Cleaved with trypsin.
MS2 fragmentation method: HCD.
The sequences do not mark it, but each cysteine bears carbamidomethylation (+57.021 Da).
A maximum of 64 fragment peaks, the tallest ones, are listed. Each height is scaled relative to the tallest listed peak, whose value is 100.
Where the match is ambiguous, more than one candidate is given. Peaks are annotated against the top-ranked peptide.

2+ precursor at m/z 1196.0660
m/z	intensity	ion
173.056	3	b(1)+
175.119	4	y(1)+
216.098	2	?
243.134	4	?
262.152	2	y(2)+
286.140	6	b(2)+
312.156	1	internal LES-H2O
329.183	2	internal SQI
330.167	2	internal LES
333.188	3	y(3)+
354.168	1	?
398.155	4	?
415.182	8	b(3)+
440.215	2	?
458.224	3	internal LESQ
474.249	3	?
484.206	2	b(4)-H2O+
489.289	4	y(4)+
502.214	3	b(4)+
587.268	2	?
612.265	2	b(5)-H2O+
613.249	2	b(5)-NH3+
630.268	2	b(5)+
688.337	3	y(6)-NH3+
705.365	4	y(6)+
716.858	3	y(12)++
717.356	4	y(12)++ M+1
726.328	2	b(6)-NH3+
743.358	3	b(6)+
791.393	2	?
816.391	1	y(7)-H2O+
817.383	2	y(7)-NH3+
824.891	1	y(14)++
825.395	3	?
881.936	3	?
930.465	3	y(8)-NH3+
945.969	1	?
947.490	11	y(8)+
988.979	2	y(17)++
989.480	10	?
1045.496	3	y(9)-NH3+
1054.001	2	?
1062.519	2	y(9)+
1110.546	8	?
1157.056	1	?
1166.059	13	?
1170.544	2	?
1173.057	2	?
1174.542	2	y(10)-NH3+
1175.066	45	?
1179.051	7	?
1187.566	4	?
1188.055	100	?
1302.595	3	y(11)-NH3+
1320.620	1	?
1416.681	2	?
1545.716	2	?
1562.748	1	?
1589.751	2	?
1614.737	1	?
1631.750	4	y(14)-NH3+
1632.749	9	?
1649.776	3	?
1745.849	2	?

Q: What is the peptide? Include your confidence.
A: [+43.0058]-ELESQISELQEDLESERASR
Assignment confidence: confident, 99%

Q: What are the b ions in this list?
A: b1, b2, b3, b4, b5 and b6.

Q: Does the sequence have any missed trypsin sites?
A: n = 1; after R17.